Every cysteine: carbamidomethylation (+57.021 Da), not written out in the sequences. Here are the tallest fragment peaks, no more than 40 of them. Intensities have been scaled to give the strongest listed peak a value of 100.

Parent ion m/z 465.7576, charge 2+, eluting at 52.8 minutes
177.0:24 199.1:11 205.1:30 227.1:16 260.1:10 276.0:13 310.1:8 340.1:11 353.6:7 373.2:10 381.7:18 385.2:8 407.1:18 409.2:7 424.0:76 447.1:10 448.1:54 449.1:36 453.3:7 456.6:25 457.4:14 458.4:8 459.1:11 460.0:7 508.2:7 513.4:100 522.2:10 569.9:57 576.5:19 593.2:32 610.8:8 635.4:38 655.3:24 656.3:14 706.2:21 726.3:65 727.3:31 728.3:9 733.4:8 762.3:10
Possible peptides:
- GFAFVVYK, 99%
PTMs: none
Precursor error: -0.5 ppm
Order taken from the database: G1-F2, Y7-K8
Peaks accounted for:
ion	m/z
a2+	177.0
b2+	205.1
b3+	276.0
y2+	310.1
y3+	409.2
prec-H2O++	456.6
y4+	508.2
b5+	522.2
y5+	655.3
y5+ isotope	656.3
y6+	726.3
y6+ isotope	727.3

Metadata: Digested with trypsin. Acquired with CID fragmentation. Fragment tolerance: 0.5 m/z.